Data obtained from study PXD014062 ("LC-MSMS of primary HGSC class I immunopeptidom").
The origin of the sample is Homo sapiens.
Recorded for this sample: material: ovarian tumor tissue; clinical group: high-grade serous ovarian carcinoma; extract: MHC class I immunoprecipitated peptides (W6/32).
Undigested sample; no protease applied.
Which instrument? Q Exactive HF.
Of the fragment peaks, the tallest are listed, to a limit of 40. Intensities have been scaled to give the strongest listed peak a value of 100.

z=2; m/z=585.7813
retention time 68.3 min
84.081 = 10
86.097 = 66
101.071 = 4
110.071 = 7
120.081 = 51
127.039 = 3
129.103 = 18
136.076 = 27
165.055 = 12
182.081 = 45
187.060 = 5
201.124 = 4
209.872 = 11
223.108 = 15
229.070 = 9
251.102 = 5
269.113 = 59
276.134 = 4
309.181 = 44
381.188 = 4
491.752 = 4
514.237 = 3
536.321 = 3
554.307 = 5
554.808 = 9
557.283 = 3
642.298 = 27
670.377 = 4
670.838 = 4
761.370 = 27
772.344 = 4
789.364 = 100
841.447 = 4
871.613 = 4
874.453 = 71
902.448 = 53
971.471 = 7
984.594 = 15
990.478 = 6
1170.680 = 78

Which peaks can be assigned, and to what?
182.081 (y1 +Y), 269.113 (y2 +S), 514.237 (b4), 642.298 (b6 +AG), 789.364 (b7 +F), 902.448 (b8 +L), 251.102 (y2-H2O), 772.344 (b7-NH3), 971.471 (b9-H2O), 761.370 (a7), 874.453 (a8), 201.124 (internal-LS), 276.134 (internal-AGF), 86.097 (imm(L/I)), 120.081 (imm(F)), 136.076 (imm(Y))

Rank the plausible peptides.
ERNNAGFLSY
P(correct): 99%

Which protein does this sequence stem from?
NADPH oxidase 2 (CYBB, P04839), residues 467 to 476.

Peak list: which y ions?
y1 and y2.